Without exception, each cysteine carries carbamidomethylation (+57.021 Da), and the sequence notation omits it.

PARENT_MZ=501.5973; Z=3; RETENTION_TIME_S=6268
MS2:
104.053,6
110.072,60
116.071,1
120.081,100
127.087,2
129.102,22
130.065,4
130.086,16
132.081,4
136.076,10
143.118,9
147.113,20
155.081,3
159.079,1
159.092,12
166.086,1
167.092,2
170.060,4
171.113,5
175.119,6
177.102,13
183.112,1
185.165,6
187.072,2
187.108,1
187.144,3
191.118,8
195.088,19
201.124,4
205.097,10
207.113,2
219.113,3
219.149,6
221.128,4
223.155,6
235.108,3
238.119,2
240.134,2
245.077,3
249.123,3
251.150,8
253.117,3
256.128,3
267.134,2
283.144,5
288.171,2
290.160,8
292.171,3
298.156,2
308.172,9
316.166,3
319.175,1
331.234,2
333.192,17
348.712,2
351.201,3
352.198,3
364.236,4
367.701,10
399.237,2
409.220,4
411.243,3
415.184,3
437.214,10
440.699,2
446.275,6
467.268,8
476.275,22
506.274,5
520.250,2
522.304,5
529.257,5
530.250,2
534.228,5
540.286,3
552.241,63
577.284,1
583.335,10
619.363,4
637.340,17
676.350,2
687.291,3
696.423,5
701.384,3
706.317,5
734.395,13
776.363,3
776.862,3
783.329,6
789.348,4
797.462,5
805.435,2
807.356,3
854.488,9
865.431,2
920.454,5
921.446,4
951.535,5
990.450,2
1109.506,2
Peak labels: immonium H at 110.072; PG-CO internal at 127.087; y1-H2O at 129.102; y1-NH3 at 130.086; GI-CO internal at 143.118; y1 at 147.113; PG internal at 155.081; immonium W at 159.092; a2 at 167.092; GI internal at 171.113; b2 at 195.088; b4++ at 219.113; LH-CO internal at 223.155; PGT-H2O internal at 238.119; ED internal at 245.077; LH internal at 251.150; PGT internal at 256.128; b3-H2O at 290.160; y4++ at 292.171; b3 at 308.172; y2-NH3 at 316.166; y2 at 333.192; y5++ at 348.712; TLH internal at 352.198; LHI internal at 364.236; y6++ at 399.237; a4 at 409.220; GIED internal at 415.184; b4 at 437.214; y3 at 446.275; y8-H2O++ at 467.268; y8++ at 476.275; PGTLH internal at 506.274; b10-H2O++ at 520.250; b10++ at 529.257; b5-H2O at 534.228; b5 at 552.241; y4 at 583.335; y5 at 696.423; b7 at 706.317; b8-H2O at 789.348; y6 at 797.462; b8 at 807.356; y7 at 854.488; b9 at 920.454; y8 at 951.535
Top candidate: HGIEDPGTLHIWK
Confidence: 0.99
Other contenders: -
Modifications: none | Chemical formula: C69H103N19O19 | Matched intensity: 57% | Backbone bonds with an ion: 11 of 12 | Order not fixed by the main ion series: H1-G2
Likely also present: FGFVDAQKEDMPPEHVR (4+), giving y1 at 175.119; b2 at 205.097; y3 at 411.243; y4 at 540.286; y5 at 637.340; y6 at 734.395; y7 at 865.431; y9 at 1109.506

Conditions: Sample origin: Homo sapiens. Sample conditions: material: peripheral blood mononuclear cell nuclear extract; treatment: none (nuclear proteome); extract: nuclear extract, FASP digest; method: label-free, SAX fractionation; fraction: SAX pH 6. The proteins were cleaved with trypsin. Fragmentation type: HCD.